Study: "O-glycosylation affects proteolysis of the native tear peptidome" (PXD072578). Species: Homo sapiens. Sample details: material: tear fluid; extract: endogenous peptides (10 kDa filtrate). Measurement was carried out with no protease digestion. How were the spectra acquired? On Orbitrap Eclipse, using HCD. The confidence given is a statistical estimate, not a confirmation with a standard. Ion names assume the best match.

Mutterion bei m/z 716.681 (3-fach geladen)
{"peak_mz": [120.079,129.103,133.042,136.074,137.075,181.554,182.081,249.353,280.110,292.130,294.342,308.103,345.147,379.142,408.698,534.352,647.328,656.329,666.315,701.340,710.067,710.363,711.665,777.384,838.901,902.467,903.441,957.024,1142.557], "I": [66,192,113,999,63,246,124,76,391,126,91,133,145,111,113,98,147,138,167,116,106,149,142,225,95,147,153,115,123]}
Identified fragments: 120.079 is imm F, 133.042 is a1, 136.074 is imm Y, 182.081 is y1, 280.110 is a2, 292.130 is internal-YQ, 308.103 is b2, 345.147 is y2, 379.142 is b3, 777.384 is b6, 902.467 is b14^2, 1142.557 is b9
Sequences that fit:
1) C(+57.02)FARNKTTYNKKYQYY, probability 0.90
Molecular formula: C98H142N26O27S
Theoretical neutral mass: 2147.0258 Da
Bond coverage: 6 of 15
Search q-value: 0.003
From protein: Phospholipase A2, membrane associated (PLA2G2A, P14555)
Position in protein: 117-132
Species: Homo sapiens